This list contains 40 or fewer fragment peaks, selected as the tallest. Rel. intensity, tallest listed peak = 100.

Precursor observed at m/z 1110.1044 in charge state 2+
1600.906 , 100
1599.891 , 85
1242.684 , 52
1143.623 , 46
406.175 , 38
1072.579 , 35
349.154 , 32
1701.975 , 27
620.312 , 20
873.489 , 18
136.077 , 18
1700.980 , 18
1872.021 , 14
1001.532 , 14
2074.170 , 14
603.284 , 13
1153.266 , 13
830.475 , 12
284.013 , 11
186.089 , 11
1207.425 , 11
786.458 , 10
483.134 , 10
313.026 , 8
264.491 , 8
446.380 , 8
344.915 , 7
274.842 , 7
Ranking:
1. NAYGITPLFVAAQSGQLEALR, probability 99%
Formula: C100H159N27O30
Bonds covered: 10 of 20
Source protein: Ankyrin repeat and SOCS box protein 2 (ASB2, Q96Q27)
Residues: 268-288
Residues whose order the peaks leave open: N1-A2, I5-T6, P7-F9, G15-R21
Ion assignments:
mz,ion
1600.91,y15 M+1
1599.89,y15
1242.68,y12
1143.62,y11
406.18,b4
1072.58,y10
349.15,b3
620.31,b6
873.49,y8
136.08,imm(Y)
1001.53,y9
603.28,b6-17
186.09,b2
786.46,y7

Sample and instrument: Sample origin: Homo sapiens. The protease here was trypsin. Tandem mass spectra were obtained by HCD.